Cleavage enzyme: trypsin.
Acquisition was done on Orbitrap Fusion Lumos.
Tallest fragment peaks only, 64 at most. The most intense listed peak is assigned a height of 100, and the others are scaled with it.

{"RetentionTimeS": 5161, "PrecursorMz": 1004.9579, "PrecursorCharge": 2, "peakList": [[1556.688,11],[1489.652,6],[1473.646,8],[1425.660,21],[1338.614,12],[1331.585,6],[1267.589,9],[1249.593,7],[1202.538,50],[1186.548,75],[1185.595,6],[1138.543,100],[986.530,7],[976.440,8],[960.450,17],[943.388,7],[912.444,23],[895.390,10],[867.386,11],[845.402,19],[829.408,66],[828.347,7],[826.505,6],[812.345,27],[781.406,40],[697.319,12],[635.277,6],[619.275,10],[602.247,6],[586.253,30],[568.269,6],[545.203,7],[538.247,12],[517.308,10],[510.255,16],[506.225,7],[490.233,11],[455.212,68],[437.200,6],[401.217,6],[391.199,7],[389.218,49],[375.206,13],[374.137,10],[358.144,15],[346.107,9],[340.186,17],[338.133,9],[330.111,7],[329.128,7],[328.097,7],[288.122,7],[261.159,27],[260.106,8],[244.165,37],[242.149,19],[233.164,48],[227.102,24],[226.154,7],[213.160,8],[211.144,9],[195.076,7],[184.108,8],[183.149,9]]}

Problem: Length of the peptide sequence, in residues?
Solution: Length: 17 residues.

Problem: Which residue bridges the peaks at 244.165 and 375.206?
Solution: The spacing of 131.041 matches methionine (M), whose residue mass is 131.040.

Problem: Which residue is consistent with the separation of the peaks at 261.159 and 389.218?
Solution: Peak-to-peak difference 128.059; matches glutamine (Q), residue mass 128.059.

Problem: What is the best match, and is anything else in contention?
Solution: FLQMSAEPEM(+15.99)PLEDMPK
Estimated confidence: fairly high, 90%
Not ruled out: FLQM(+15.99)SAEPEMPLEDMPK [very low, 10%]
The site of the modification is ambiguous.

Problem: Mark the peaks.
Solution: 244.165 = y2, 375.206 = y3, 490.233 = y4, 619.275 = y5, 829.408 = y7, 976.440 = y8, 1202.538 = y10, 1331.585 = y11, 1489.652 = y13, 261.159 = b2, 389.218 = b3, 226.154 = y2-H2O, 602.247 = y5-NH3, 912.444 = y8-CH4SO, 1138.543 = y10-CH4SO, 1267.589 = y11-CH4SO, 1338.614 = y12-CH4SO, 1425.660 = y13-CH4SO, 1556.688 = y14-CH4SO, 233.164 = a2, 340.186 = int PLE, 374.137 = int PEM(+15.99), 455.212 = int PLED, 586.253 = int PLEDM